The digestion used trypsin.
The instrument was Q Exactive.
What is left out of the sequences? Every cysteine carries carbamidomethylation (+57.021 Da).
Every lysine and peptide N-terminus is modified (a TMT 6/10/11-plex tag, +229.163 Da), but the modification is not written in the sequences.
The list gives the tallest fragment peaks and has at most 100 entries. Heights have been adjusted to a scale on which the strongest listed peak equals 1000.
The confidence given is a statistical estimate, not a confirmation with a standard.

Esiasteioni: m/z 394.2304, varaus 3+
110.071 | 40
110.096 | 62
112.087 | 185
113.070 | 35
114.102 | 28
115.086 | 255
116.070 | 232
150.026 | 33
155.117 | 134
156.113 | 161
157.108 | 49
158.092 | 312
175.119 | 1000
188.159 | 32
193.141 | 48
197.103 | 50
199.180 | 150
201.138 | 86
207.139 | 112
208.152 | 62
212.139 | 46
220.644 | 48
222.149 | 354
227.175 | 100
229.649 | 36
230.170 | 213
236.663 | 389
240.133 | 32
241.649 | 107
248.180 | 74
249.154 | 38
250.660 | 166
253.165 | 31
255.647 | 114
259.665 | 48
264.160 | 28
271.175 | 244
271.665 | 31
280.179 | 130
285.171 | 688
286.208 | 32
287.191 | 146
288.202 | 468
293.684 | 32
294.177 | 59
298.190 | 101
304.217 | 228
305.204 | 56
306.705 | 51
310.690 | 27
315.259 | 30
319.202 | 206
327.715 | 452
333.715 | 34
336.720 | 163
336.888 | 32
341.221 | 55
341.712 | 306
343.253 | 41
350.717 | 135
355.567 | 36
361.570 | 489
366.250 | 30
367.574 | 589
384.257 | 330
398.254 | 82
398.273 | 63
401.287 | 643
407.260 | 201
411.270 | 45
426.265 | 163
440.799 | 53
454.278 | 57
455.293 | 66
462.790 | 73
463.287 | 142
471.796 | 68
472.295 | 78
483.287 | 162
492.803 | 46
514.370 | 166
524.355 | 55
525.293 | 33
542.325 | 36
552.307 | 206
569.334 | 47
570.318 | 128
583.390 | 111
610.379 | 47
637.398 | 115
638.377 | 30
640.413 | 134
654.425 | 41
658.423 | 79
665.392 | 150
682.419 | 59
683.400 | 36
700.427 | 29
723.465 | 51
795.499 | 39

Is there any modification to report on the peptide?
Yes, report phosphorylation on S4.

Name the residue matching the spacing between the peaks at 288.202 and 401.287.
Here the gap is 113.085, a match for leucine or isoleucine (L/I) with its residue mass of 113.084.

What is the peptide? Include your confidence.
GRGS[+79.9663]LLLR - 99%

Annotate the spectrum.
R-NH3 immonium at 112.09, y(1)-H2O at 157.11, y(1)-NH3 at 158.09, y(1) at 175.12, internal-LL-CO at 199.18, b(2)^2 at 222.15, internal-LL at 227.18, intact tag at 230.17, b(3)^2 at 250.66, y(2)-NH3 at 271.18, b(4)-H3PO4^2 at 285.17, b(1) at 287.19, y(2) at 288.20, b(5)-H3PO4^2 at 341.71, precursor-H3PO4^3 at 361.57, y(3)-NH3 at 384.26, b(6)-H3PO4^2 at 398.25, y(3) at 401.29, b(2)-NH3 at 426.27, b(3)-NH3 at 483.29, y(4) at 514.37, b(4)-H3PO4 at 569.33, y(5)-H3PO4 at 583.39, y(6)-H3PO4 at 640.41, b(5)-H3PO4 at 682.42, b(6)-H3PO4 at 795.50

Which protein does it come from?
Pinin (PNN, Q9H307), residues 55 to 62.